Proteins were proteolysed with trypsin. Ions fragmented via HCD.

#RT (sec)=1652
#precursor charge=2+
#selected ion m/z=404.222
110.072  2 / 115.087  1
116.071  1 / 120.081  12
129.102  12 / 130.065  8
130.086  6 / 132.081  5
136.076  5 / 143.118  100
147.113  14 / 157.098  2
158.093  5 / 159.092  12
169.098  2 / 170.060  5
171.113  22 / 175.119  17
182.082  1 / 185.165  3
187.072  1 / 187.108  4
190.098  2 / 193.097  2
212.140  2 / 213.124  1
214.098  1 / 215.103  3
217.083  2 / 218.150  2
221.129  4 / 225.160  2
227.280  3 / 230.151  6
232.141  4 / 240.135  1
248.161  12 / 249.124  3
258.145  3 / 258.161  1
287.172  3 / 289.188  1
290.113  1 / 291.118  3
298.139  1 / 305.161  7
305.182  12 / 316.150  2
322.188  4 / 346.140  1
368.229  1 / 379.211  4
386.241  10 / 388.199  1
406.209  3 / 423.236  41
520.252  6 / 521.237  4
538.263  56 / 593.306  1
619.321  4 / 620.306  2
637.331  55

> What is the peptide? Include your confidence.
{"GLVDTFR": "99%"}

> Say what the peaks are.
175.119 -> y1; 322.188 -> y2; 423.236 -> y3; 538.263 -> y4; 637.331 -> y5; 171.113 -> b2; 158.093 -> y1-NH3; 305.161 -> y2-NH3; 406.209 -> y3-NH3; 520.252 -> y4-H2O; 521.237 -> y4-NH3; 619.321 -> y5-H2O; 620.306 -> y5-NH3; 143.118 -> a2; 187.108 -> int. VD-CO; 215.103 -> int. VD; 217.083 -> int. DT; 221.129 -> int. TF-CO; 249.124 -> int. TF; 298.139 -> int. VDT-H2O; 316.150 -> int. VDT; 120.081 -> imm. F

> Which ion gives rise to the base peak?
That peak, m/z 143.118, is a2: the first 2 residues (GL), charge 1+, minus CO.